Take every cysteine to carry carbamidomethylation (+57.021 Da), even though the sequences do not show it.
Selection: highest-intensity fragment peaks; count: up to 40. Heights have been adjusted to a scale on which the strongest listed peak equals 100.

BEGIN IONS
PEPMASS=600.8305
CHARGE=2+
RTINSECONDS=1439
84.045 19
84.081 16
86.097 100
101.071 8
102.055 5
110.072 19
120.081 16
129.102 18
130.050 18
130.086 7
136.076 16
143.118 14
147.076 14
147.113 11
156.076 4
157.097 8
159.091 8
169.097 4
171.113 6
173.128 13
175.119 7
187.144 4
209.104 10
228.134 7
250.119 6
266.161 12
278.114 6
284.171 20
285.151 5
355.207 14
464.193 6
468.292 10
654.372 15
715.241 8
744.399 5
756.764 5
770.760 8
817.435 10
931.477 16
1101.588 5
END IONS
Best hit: VGINYWLAHK
Probability: 0.99
Monoisotopic mass: 1199.6451 Da | Bond coverage: 9 of 9 | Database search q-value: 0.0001 | Protein match: Alpha-lactalbumin (LALBA, P00711) | Location: 118-127 | Taxon: Bos taurus | Residues whose order the peaks leave open: none
Fragment annotation: K-NH3 immonium at 84.081, L/I immonium at 86.097, H immonium at 110.072, a2+ at 129.102, y1-NH3+ at 130.086, Y immonium at 136.076, internal GI-CO at 143.118, y1+ at 147.113, b2+ at 157.097, W immonium at 159.091, internal GI at 171.113, internal AH at 209.104, internal IN at 228.134, internal NY-CO at 250.119, y2-H2O+ at 266.161, internal NY at 278.114, y2+ at 284.171, y3+ at 355.207, internal NYW at 464.193, y4+ at 468.292, y5+ at 654.372, y6+ at 817.435, y7+ at 931.477, y9+ at 1101.588

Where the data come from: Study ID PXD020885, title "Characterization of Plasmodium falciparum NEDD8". Species sampled: Saccharomyces cerevisiae. Experimental condition: strain: BY4741; material: anti-HA immunoprecipitate of cell lysate; genotype: rub1 deletion expressing HA-tagged yeast Rub1; treatment: anti-HA immunoprecipitation; medium: YPD; extract: in-gel tryptic digest. Protease used: trypsin. The spectra come from Q Exactive HF, and fragmentation was by HCD.